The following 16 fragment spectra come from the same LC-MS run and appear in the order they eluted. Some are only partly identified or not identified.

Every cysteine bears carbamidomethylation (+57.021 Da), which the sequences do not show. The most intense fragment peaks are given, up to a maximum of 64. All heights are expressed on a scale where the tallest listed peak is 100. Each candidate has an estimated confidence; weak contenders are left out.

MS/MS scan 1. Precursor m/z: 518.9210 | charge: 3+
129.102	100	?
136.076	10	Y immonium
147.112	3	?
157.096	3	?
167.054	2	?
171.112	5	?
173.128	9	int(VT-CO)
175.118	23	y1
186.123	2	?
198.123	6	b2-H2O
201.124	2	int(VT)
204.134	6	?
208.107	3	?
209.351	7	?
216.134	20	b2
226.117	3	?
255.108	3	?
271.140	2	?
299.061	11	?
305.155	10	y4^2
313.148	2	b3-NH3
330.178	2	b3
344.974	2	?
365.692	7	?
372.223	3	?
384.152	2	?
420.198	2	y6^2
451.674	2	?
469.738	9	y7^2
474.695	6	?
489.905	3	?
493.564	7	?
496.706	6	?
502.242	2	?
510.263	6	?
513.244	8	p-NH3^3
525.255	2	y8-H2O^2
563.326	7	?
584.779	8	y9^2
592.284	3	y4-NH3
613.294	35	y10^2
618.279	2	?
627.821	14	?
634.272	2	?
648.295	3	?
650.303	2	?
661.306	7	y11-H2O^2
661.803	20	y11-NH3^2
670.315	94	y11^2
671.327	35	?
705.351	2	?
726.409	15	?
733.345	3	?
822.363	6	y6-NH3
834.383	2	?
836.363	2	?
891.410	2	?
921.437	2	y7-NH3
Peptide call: SKNGTEVTEYRDR (near certain, 99%)
Error: -1.4 ppm
Measured neutral mass: 1553.741 Da

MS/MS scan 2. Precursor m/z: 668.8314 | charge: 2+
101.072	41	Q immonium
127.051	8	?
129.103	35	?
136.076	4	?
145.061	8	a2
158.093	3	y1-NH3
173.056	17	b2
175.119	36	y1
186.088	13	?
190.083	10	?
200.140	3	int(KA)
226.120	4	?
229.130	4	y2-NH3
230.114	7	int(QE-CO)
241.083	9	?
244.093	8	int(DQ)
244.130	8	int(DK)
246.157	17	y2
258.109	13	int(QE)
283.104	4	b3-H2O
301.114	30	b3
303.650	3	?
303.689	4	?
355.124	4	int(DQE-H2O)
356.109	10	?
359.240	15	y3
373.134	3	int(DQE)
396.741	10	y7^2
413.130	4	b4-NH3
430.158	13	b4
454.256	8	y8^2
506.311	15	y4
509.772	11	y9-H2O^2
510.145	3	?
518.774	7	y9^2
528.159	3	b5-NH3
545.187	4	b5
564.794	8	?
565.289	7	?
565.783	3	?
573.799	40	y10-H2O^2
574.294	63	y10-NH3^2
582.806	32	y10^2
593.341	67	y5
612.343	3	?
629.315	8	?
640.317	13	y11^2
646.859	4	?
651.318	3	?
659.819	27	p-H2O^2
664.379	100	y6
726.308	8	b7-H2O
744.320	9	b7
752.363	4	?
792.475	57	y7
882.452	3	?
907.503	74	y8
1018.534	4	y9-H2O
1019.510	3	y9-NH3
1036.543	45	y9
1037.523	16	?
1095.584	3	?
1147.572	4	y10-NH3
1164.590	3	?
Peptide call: GDQEDKASFLAR (near certain, 99%)
Error: +4.8 ppm
Measured neutral mass: 1335.648 Da

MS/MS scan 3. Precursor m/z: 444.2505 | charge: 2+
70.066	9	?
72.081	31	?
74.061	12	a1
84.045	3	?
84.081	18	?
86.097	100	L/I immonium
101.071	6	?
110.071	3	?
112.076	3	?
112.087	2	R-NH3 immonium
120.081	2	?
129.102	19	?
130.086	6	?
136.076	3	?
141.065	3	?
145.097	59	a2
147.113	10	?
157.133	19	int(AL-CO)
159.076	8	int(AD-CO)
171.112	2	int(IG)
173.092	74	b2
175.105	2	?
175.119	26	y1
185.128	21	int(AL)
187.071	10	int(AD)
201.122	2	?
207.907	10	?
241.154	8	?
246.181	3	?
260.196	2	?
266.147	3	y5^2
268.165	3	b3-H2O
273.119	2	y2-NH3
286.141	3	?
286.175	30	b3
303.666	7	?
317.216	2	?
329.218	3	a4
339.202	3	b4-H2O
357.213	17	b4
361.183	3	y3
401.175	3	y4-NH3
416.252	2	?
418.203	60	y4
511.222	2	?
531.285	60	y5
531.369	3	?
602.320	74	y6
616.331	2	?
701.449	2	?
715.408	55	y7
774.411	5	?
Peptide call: TALAIGADR (near certain, 99%)
Error: -0.9 ppm
Measured neutral mass: 886.486 Da

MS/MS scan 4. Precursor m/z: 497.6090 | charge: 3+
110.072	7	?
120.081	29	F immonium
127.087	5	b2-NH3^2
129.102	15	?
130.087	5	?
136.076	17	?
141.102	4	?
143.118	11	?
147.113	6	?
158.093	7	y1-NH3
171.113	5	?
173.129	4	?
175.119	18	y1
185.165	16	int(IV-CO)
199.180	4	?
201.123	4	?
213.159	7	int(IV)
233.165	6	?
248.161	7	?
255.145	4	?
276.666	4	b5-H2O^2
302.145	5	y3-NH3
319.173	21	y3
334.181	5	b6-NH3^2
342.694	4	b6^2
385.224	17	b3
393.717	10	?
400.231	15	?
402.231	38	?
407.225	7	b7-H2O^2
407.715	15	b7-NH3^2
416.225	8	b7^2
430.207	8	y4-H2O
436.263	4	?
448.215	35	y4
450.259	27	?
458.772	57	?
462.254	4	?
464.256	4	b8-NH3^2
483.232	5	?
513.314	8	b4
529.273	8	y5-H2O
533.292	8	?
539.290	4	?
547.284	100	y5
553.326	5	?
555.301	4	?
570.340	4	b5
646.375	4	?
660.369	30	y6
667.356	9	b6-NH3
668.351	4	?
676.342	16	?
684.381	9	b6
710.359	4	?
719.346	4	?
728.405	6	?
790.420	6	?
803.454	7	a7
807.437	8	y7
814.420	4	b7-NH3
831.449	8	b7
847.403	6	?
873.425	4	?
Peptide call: RLDKGNFIVESGR (near certain, 99%)
Error: +3.4 ppm
Measured neutral mass: 1489.805 Da

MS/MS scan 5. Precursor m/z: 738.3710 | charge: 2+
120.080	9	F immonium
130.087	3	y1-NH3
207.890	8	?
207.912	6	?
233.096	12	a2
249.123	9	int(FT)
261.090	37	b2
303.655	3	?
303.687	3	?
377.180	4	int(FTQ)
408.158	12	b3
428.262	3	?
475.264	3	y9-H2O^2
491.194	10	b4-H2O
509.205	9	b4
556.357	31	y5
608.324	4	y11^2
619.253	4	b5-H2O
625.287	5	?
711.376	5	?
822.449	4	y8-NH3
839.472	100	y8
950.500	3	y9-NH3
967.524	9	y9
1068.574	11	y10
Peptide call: MEFTQPGEPGRVK (very likely, 90%)
Error: +2.4 ppm
Measured neutral mass: 1474.727 Da

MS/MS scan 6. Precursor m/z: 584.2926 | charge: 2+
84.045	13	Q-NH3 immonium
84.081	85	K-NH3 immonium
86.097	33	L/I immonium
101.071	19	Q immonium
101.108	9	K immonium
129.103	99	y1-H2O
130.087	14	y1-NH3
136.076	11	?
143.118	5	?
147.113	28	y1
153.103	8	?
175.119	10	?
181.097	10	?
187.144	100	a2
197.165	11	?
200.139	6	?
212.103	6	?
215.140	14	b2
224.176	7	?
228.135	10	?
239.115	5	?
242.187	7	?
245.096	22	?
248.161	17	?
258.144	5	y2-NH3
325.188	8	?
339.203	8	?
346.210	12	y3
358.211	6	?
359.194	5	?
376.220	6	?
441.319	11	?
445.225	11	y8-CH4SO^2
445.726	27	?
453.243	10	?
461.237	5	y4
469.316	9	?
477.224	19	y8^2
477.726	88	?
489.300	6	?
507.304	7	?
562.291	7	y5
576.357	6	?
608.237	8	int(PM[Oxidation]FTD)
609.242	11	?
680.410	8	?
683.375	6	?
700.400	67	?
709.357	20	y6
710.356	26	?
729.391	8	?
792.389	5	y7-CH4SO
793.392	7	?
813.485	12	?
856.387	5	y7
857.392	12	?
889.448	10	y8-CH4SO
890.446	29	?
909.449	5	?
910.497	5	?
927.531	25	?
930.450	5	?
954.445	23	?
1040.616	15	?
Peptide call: TLPM[Oxidation]FTDAQK (near certain, 99%)
Error: +5.6 ppm
Measured neutral mass: 1166.571 Da

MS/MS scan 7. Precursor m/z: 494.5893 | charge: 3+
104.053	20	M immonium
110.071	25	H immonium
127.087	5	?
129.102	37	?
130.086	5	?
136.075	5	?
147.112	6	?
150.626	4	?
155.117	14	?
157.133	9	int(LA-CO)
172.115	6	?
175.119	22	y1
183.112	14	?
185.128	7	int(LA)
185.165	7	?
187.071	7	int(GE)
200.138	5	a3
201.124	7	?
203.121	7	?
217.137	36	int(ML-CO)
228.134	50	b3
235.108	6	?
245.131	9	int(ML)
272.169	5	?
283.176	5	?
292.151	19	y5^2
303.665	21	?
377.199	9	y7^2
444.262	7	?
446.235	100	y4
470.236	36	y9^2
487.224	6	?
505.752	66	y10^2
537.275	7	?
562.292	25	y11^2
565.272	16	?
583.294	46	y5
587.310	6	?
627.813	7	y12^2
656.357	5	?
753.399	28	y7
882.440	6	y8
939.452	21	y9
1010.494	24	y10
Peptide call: AGVMLAGEGLHPSSR (near certain, 99%)
Error: +0.3 ppm
Measured neutral mass: 1480.746 Da

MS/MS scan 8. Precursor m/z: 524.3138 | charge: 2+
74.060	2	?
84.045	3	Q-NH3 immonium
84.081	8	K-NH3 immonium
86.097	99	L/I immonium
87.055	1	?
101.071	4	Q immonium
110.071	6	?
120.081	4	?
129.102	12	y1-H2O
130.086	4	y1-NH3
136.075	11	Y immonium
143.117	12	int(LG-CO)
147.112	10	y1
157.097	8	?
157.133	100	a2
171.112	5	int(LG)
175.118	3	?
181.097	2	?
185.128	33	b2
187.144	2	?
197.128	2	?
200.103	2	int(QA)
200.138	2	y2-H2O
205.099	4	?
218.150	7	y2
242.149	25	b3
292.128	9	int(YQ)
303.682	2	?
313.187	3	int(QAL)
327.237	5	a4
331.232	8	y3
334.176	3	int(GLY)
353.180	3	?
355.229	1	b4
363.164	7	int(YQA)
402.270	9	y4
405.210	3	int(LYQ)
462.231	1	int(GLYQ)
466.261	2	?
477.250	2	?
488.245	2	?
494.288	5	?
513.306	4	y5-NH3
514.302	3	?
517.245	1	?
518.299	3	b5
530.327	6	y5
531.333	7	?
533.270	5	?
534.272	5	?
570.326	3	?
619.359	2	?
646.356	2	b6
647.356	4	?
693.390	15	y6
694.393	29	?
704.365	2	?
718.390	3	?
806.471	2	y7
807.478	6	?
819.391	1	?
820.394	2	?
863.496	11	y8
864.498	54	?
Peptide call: ALGLYQALAK (near certain, 99%)
Error: +0.6 ppm
Measured neutral mass: 1046.613 Da

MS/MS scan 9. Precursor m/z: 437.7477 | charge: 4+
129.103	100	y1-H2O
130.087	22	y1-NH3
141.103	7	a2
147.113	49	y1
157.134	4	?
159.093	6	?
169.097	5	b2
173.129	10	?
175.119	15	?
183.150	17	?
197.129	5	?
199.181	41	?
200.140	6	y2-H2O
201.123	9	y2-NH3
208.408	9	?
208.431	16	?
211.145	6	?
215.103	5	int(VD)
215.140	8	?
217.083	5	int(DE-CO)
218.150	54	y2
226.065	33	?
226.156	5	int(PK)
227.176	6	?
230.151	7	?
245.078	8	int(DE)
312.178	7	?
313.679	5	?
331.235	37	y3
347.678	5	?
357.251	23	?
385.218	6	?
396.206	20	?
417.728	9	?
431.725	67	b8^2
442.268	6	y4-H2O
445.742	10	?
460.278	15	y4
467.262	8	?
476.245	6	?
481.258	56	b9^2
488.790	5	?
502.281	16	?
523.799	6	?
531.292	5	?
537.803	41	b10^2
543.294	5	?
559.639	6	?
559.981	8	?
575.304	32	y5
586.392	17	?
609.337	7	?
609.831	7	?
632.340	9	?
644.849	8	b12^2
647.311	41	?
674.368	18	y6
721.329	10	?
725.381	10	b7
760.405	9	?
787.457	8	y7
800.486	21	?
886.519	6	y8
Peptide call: APKDELAHVLVDEIAK (near certain, 99%)
Error: +5.8 ppm
Measured neutral mass: 1746.962 Da

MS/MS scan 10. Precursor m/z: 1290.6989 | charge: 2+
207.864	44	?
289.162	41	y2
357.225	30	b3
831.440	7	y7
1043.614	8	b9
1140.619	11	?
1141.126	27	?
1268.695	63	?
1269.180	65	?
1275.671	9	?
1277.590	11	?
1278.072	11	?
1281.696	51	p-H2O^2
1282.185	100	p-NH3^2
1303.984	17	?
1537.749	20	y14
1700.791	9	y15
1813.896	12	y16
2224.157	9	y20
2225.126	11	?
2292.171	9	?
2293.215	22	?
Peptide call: ISRPTVLLYGLYGSTQLSRADNR (toss-up, 60%)
Measured neutral mass: 2579.383 Da

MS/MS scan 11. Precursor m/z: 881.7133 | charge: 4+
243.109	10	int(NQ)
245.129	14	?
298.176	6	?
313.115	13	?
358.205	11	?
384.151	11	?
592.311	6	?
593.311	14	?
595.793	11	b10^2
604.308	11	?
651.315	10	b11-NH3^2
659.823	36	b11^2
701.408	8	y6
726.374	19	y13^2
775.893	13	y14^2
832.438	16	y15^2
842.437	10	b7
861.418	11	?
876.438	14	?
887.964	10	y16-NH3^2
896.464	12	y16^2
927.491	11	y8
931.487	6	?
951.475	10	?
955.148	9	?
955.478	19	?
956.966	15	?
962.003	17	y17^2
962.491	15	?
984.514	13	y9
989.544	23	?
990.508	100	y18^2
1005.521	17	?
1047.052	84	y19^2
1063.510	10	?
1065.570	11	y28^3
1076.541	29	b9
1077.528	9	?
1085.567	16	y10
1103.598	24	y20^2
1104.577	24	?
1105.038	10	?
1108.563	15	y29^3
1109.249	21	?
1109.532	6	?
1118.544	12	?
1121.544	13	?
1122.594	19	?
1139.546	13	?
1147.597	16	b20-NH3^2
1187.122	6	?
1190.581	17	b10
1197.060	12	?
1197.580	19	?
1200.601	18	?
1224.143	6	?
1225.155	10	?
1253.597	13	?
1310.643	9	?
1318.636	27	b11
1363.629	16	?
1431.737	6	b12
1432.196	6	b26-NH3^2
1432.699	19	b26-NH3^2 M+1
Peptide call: SIEQVREYANQILGMQLVTHQTGPEGQKVNR (near certain, 99%)
Error: +6.8 ppm
Measured neutral mass: 3522.824 Da

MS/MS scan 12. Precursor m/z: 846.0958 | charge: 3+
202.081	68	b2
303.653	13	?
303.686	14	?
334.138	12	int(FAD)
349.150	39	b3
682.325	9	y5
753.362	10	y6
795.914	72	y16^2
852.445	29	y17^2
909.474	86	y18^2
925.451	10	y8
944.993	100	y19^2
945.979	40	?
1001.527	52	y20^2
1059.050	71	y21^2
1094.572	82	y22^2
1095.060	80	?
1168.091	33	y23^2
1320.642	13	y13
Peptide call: SNFADLANIGGRPAGAVTAACFLSR (toss-up, 45%); alternatively SNFADIANIGGRPAGAVTAACFLSR (toss-up, 45%)
These differ only by I and L, which have the same mass.
Measured neutral mass: 2535.266 Da

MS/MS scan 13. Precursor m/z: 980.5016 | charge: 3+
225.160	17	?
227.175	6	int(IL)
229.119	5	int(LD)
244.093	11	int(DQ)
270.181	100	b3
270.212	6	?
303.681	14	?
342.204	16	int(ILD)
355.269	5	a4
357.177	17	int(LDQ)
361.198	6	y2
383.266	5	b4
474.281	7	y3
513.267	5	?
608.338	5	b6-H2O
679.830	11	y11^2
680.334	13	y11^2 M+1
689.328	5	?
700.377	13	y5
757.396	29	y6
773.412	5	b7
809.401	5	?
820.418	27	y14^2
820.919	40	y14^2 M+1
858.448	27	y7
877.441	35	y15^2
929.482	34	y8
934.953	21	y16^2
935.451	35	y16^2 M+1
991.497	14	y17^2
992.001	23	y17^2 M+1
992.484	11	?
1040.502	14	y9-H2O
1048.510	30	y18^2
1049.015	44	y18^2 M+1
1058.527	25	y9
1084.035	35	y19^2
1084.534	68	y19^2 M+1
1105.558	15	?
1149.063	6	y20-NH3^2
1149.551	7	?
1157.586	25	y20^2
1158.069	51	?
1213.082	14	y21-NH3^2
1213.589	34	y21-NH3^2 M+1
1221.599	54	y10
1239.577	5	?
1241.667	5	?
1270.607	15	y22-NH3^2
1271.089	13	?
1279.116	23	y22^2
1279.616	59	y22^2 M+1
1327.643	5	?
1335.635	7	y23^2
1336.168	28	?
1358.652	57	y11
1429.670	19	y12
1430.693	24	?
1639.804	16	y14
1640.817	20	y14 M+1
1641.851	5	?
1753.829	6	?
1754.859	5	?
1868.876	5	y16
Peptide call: GVILDQFANLDNPLAHYEATGPEIWR (toss-up, 50%); alternatively GVILDQFANIDNPLAHYEATGPEIWR (toss-up, 50%)
These differ only by I and L, which have the same mass.
Measured neutral mass: 2938.483 Da

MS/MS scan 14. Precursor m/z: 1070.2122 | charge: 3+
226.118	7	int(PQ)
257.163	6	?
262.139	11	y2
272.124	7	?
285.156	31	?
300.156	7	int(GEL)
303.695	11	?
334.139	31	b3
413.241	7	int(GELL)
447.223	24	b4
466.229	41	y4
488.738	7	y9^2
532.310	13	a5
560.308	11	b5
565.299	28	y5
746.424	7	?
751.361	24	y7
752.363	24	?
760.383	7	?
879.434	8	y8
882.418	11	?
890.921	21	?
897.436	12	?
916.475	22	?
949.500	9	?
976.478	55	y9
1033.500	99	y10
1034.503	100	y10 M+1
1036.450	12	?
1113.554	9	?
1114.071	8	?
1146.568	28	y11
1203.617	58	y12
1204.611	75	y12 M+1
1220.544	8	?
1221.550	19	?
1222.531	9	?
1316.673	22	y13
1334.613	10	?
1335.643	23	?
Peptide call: FGELLGKPNGGGDAGFFDLLGLGPQGEVGFDK (very likely, 90%)
Error: +8.4 ppm
Measured neutral mass: 3207.615 Da

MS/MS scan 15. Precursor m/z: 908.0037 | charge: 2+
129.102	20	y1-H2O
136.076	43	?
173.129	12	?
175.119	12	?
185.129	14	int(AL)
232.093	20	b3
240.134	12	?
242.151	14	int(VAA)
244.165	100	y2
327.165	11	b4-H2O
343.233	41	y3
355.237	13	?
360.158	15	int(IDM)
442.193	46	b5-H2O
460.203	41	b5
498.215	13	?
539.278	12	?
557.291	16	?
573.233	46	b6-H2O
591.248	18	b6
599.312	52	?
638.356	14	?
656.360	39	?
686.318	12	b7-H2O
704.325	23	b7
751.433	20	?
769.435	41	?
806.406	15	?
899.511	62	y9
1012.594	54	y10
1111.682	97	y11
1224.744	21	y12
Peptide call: SGSIDMIVIDSVAALVPK (very likely, 90%)
Error: +3.8 ppm
Measured neutral mass: 1813.993 Da

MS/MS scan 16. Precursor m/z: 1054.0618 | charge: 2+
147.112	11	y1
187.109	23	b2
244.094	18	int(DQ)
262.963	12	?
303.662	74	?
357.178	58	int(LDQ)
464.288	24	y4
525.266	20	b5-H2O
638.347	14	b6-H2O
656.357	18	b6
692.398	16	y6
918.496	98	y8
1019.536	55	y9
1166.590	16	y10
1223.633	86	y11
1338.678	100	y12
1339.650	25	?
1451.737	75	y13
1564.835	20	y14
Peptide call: SVLDQLLDGFTPEEVGFLK (near certain, 99%)
Error: +9.8 ppm
Measured neutral mass: 2106.109 Da

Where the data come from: The sample comes from Burkholderia sp. H5.7(2011). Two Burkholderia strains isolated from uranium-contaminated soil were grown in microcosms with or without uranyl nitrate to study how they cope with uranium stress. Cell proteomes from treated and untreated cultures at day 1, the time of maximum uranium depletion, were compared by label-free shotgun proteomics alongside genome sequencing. Conditions of this sample: strain: SRS-46; genome: SAMN08567954; material: cells; treatment: untreated (no uranium); dose: 0 µM uranium; time: 1 day; medium: 4 M medium with 0.04% yeast extract. Digestion of the proteins employed trypsin. The instrument used was Q Exactive.